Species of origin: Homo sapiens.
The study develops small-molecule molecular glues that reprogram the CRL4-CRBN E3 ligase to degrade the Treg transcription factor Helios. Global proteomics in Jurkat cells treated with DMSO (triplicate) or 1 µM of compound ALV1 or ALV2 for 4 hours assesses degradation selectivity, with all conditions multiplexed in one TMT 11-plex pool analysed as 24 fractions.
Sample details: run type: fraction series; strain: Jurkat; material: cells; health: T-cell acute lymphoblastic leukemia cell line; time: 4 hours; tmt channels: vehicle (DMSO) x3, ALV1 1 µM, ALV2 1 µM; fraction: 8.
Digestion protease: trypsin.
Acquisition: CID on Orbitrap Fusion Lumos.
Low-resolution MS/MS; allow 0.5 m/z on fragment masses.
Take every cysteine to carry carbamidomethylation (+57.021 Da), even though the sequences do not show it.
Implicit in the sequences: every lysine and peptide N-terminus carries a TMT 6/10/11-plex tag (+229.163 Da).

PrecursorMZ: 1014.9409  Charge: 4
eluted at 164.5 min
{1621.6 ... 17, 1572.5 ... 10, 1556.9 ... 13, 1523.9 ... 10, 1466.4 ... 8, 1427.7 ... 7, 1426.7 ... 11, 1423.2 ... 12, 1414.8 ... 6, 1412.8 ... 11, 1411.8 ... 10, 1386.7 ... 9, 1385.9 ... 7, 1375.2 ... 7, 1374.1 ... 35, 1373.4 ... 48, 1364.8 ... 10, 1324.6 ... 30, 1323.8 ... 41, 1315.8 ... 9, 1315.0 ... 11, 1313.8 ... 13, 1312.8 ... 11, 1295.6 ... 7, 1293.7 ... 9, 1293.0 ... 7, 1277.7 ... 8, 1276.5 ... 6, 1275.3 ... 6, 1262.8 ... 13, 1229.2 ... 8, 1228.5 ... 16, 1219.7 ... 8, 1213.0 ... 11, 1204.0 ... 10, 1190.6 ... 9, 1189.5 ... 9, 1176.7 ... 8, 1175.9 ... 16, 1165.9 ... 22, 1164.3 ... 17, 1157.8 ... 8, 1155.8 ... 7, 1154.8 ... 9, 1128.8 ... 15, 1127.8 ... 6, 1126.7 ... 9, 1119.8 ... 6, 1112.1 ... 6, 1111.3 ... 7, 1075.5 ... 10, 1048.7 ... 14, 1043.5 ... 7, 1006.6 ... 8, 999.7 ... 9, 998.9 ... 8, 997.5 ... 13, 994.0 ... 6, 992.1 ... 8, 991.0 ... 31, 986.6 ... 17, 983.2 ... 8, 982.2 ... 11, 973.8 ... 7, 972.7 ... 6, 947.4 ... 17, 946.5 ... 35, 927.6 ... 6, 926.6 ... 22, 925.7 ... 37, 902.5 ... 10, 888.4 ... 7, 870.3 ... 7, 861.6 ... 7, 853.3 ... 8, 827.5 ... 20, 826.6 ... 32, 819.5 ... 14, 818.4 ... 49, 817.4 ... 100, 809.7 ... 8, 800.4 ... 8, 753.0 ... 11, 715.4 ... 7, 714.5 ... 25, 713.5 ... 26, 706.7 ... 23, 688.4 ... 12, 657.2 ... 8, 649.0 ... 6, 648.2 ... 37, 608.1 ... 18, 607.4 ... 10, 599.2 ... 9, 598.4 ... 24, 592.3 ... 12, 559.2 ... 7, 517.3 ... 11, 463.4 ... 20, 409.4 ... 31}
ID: WTPVIVSNSVVS[+79.9663]EEEEEEAEEGENEEPQCQER (confidence 0.85); WTPVIVSNS[+79.9663]VVSEEEEEEAEEGENEEPQCQER (confidence 0.05)
These differ only in where the modification sits.
Mods: phosphorylation on S12; Precursor error: +1.0 ppm; Source protein: Histone acetyltransferase KAT6A (KAT6A, Q92794); Protein's organism: Homo sapiens; Residues whose order the peaks leave open: W1-T2, P3-V4, S7-N8, S9-V10, S12-E14, E17-E20, G22-E23, P27-Q28, C29-R32
Ion assignments for the first candidate:
y4: 592.3
y6: 817.4
y6²⁺: 409.4
y7: 946.5
y8: 1075.5
y9: 1189.5
y11²⁺: 688.4
y12²⁺: 753.0
y16²⁺: 982.2
y18²⁺: 1111.3
y21²⁺: 1323.8
y22²⁺: 1373.4
y24²⁺: 1466.4
b2: 517.3
b4: 713.5
b5: 826.6
b6: 925.7
b8: 1126.7
b10: 1312.8
b11: 1411.8
y6-NH3: 800.4
b23-H3PO4²⁺: 1385.9
y6+i: 818.4
b5+i: 827.5
b6+i: 926.6
y7+i: 947.4
b8+i: 1127.8